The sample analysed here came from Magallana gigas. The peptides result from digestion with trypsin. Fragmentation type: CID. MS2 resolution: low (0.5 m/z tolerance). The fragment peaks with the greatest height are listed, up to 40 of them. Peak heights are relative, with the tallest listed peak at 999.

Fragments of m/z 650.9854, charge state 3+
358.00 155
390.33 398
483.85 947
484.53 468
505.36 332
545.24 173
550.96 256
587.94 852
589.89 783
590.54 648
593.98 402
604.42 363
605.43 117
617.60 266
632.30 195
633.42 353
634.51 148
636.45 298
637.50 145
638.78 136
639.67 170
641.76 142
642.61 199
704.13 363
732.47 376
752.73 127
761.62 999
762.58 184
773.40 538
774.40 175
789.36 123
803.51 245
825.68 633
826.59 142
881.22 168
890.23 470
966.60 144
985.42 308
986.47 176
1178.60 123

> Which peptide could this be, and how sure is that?
TAEKDDIPDYAQVDKSR (confidence 0.99)

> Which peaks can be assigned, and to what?
- y13++, 761.62
- y8++, 483.85
- y10++, 589.89
- y14++, 825.68
- b7+, 773.40
- y15++, 890.23
- y15+++, 593.98
- y3+, 390.33
- y6+, 732.47
- y5+, 604.42
- y12++, 704.13
- y4+, 505.36
- b9+, 985.42
- y16+++, 617.60
- y14+++, 550.96
- y7+, 803.51
- b9+ isotope, 986.47
- b7+ isotope, 774.40
- b5+, 545.24
- y15-H2O++, 881.22
- y8+, 966.60
- y10+, 1178.60
- y5+ isotope, 605.43

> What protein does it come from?
Integrin alpha-4 (CGI_10023513, K1QIL4), residues 1028 to 1044.

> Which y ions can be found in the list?
y3, y4, y5, y6, y7, y8, y10, y12, y13, y14, y15 and y16.

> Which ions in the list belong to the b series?
b5, b7 and b9.